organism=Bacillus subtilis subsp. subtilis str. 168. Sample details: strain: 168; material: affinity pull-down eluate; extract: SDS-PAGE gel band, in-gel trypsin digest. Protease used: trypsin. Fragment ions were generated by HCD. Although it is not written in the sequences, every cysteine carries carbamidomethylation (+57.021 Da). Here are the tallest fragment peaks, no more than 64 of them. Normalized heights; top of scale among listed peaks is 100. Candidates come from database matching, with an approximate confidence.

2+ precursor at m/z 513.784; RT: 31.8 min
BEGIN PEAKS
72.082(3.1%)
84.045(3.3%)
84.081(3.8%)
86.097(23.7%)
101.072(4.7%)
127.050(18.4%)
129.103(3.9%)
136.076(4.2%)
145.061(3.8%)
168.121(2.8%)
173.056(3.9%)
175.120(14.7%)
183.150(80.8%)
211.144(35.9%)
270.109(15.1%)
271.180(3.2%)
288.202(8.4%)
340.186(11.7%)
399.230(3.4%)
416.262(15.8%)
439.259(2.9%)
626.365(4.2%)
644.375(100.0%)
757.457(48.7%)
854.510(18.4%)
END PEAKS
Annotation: 72.08 -> immonium V | 84.05 -> immonium E-18 | 86.10 -> immonium L/I | 101.07 -> immonium Q | 145.06 -> a2 | 173.06 -> b2 | 175.12 -> y1 | 183.15 -> int. PL-28 | 211.14 -> int. PL | 270.11 -> b3 | 271.18 -> y2-17 | 288.20 -> y2 | 340.19 -> int. PLE | 416.26 -> y3 | 626.37 -> y5-18 | 644.38 -> y5 | 757.46 -> y6 | 854.51 -> y7
Leading candidate: GDPLEVQIR, probability 99%
PTMs: none
Chemical formula: C44H75N13O15
Share of listed intensity explained: 91%
Protein: GTP pyrophosphokinase (relA, O54408)
Location: 320-328